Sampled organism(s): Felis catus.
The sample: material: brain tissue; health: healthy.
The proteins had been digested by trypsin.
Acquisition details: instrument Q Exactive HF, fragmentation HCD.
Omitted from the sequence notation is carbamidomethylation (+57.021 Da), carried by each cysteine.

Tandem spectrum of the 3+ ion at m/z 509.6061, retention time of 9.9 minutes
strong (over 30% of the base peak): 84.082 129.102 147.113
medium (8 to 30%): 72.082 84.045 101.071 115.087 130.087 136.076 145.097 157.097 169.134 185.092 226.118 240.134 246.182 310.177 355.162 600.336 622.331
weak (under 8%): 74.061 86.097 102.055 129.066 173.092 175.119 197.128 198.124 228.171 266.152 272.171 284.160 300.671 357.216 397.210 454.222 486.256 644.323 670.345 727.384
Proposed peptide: SPVKEEEKPQEVK (99%)
PTMs: none | Error: -1.5 ppm | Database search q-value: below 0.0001 | Source protein: IF rod domain-containing protein (NEFH, A0ABI7ZCU4) | Protein's organism: Felis catus
Peak identities: y1-H2O at 129.10, immonium K-NH3 at 84.08, y1 at 147.11, a2 at 157.10, immonium V at 72.08, y5 at 600.34, b2 at 185.09, y2 at 246.18, y1-NH3 at 130.09, internal PQE at 355.16, immonium E-H2O at 84.05, immonium Q at 101.07, y10 2+ at 622.33, y5 2+ at 300.67, immonium E at 102.06, y1 2+ at 74.06, y2-H2O at 228.17, y3-H2O at 357.22, b3-H2O at 266.15, b3 at 284.16, b6 at 670.35, y4-NH3 at 486.26